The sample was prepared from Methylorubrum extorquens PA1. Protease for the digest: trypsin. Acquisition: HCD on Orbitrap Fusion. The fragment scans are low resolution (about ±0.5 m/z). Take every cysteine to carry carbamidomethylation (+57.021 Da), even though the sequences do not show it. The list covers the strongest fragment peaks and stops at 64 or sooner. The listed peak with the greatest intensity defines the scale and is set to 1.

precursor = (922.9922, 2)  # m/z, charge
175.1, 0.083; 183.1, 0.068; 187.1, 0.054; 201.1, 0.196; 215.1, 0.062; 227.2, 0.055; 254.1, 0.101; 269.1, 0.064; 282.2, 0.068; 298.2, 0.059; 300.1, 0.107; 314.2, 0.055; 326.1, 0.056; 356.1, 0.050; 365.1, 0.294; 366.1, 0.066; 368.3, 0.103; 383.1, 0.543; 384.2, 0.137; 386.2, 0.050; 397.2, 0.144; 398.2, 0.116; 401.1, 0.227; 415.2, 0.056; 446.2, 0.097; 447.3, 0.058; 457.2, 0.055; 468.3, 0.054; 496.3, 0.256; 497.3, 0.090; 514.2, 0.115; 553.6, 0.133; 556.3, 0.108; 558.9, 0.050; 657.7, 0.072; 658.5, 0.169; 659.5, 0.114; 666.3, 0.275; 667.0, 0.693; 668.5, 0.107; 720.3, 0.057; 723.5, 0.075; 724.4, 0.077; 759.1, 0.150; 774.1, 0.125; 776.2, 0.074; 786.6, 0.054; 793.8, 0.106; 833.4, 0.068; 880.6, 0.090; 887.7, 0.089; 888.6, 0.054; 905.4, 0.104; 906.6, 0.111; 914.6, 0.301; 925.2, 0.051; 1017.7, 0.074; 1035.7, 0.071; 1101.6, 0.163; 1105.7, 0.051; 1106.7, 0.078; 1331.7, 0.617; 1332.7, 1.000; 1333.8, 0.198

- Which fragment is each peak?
  y1 +R 175.1, y4 +ASL 446.2, y6 +PD 658.5, y7 +K 786.6, y8 +T 887.7, y10 +AF 1105.7, y10^2 553.6, y12 +PE 1331.7, y12^2 666.3, b2 +EA 201.1, b3 +V 300.1, b4 +T 401.1, b5 +I 514.2, b2-H2O 183.1, b3-H2O 282.2, b4-H2O 383.1, b5-H2O 496.3, b4-H2O isotope 384.2, b5-H2O isotope 497.3, y8 isotope 888.6

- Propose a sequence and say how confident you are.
  #1 EAVTIPEAFTKPDASLR	99%

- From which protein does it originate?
  Ribonuclease T2 (KEC54_04595, A0AAX3WK43), residues 141 to 157; it is shared, with other genes numbering 1.